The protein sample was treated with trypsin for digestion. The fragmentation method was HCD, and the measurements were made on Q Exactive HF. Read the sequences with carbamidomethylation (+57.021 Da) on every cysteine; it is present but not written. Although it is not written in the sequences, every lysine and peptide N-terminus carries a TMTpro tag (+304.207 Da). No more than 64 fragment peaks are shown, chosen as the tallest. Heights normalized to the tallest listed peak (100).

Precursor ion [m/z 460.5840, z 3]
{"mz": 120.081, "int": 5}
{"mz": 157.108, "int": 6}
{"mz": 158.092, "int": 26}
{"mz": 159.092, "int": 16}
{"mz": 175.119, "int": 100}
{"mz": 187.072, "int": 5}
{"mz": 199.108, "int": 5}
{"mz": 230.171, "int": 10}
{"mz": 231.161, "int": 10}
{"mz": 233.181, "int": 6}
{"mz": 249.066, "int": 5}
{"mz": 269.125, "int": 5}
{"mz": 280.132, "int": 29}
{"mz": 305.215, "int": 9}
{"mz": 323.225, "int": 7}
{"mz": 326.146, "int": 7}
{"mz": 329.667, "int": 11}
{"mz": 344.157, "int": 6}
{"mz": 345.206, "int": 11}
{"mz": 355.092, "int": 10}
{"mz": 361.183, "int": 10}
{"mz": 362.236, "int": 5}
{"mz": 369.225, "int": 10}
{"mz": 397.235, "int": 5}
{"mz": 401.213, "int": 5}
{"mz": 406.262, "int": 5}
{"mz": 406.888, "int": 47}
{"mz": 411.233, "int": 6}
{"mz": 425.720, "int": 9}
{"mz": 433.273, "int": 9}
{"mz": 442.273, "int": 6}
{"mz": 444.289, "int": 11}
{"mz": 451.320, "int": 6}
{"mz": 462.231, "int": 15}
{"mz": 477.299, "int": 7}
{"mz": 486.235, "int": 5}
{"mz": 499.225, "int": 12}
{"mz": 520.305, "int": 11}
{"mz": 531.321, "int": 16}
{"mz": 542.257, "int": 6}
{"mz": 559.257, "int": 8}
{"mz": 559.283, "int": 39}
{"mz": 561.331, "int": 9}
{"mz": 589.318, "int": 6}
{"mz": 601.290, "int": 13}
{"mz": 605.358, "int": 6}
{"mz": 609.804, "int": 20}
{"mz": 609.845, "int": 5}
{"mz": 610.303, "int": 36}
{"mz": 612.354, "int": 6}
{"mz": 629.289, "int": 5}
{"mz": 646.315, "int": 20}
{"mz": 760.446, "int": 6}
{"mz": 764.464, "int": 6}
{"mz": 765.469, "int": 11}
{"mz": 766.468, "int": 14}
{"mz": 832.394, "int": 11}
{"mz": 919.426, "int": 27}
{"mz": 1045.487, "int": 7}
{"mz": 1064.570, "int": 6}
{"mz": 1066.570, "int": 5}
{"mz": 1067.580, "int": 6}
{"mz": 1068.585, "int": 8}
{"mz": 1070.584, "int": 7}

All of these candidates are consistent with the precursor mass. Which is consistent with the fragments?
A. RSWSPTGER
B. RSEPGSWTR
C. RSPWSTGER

Option A: RSWSPTGER. How many b and y ions does each candidate match? 9 for A, 4 for B and 6 for C.

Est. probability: 99%
Assigned peaks:
ion	m/z
y1-H2O	157.108
y1-NH3	158.092
Imm-W	159.092
y1	175.119
b1^2	231.161
tag ion	305.215
y3-NH3	344.157
y3	361.183
b4^2	411.233
y4	462.231
b2-NH3	531.321
y5-NH3	542.257
y5	559.283
y6-NH3	629.289
y6	646.315
y7	832.394
y8	919.426